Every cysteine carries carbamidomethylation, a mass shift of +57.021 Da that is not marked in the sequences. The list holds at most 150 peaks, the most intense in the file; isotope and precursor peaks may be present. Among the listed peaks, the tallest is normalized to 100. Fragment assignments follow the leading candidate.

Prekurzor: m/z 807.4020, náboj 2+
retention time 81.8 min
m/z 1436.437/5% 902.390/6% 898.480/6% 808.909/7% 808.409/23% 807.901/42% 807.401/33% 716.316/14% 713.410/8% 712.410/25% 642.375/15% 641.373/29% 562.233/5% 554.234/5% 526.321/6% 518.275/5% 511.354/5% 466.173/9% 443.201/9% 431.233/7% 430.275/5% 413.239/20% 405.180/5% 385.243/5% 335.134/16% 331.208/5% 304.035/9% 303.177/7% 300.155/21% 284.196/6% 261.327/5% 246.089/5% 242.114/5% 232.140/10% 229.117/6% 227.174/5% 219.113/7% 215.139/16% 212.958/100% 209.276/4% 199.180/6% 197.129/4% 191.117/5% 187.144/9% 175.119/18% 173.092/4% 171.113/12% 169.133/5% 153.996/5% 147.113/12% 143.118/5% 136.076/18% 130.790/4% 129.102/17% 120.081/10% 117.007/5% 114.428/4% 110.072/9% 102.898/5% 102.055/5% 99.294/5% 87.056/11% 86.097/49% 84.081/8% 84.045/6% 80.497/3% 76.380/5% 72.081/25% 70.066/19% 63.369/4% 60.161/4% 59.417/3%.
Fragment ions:
175.119  y1 +R
303.177  y2 +Q
431.233  y3 +Q
641.373  y5 +PL
712.410  y6 +A
898.480  y7 +W
518.275  y8 2+ +H
335.134  b3 +GYN
466.173  b4 +M
716.316  b6 +LH
902.390  b7 +W
562.233  b5-NH3
807.401  parent 2+
70.066  P immonium
84.045  Q-NH3 immonium
86.097  L/I immonium
87.056  N immonium
110.072  H immonium
136.076  Y immonium
642.375  y5 13C
713.410  y6 13C
807.901  parent 2+ 13C
808.409  parent 2+ 13C2
808.909  parent 2+ 13C3
Best candidate: GYNMLHWAPLQQR
Certainty: 0.99
Modifications: none | Chemical formula: C73H108N22O18S | Mass error: -2.4 ppm | Backbone bonds with an ion: 9 of 12 | Organism: Cryptococcus neoformans | Observed mass: 1612.789 Da

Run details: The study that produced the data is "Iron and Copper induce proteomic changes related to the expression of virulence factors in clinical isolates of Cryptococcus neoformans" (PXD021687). The origin of the sample is Cryptococcus neoformans VNI. Experimental condition: strain: clinical isolate 2807 (VNI); material: cytoplasmic protein extract of yeast cells; medium: minimal medium. The enzyme used for digestion was trypsin. The spectra were recorded on Q Exactive HF.